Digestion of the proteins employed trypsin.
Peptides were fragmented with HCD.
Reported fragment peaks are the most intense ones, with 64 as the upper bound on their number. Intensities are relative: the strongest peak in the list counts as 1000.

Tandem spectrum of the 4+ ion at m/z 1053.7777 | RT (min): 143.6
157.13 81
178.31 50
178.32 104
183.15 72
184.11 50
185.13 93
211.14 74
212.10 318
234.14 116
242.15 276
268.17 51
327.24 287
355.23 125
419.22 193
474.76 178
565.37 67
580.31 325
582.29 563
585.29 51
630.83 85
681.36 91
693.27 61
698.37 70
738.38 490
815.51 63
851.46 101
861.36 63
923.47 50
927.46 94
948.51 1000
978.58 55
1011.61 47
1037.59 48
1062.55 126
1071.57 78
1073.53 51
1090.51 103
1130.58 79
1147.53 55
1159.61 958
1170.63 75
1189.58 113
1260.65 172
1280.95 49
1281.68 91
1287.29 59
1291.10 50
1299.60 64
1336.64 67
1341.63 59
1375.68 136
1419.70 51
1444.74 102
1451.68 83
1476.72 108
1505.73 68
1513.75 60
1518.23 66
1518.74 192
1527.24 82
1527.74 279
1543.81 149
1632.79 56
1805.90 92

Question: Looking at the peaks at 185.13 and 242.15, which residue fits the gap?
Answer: The residue matching the gap of 57.02 is glycine (G), residue mass 57.02.

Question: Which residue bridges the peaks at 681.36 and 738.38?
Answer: That is a gap of 57.02, so it matches glycine (G) (residue mass 57.02).

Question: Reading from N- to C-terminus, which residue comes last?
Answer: Lysine, written K.

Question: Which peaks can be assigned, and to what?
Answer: 234.14 (y2+); 419.22 (y4+); 582.29 (y5+); 681.36 (y6+); 738.38 (y7+); 851.46 (y8+); 948.51 (y9+); 474.76 (y9++); 1062.55 (y10+); 1159.61 (y11+); 580.31 (y11++); 1260.65 (y12+); 630.83 (y12++); 1375.68 (y13+); 185.13 (b2+); 242.15 (b3+); 355.23 (b4+); 565.37 (b6+); 815.51 (b8+); 978.58 (b9+); 1281.68 (b12+); 1444.74 (b13+); 1543.81 (b14+); 1805.90 (b16+); 1130.58 (b21++); 1476.72 (b27++); 1527.24 (b28++); 1632.79 (b30++); 1518.23 (b28-H2O++); 1518.74 (b28-NH3++); 157.13 (a2+); 327.24 (a4+); 183.15 (IP-CO internal); 184.11 (PN-CO internal); 211.14 (IP internal); 212.10 (PN internal); 268.17 (GIP internal); 693.27 (PYTESD internal); 1527.74 (b28++ 13C)

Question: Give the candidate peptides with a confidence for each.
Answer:
1. ALGIPLIHYSTDYVFDGTKPAPYTESDTPNPLGVYGQSK [near certain]

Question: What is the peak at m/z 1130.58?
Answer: What appears at m/z 1130.58 is b21++, namely the first 21 residues (ALGIPLIHYSTDYVFDGTKPA), charge 2+.

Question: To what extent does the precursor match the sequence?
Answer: Referenced to the computed m/z of 1053.7758, the error is +1.8 ppm.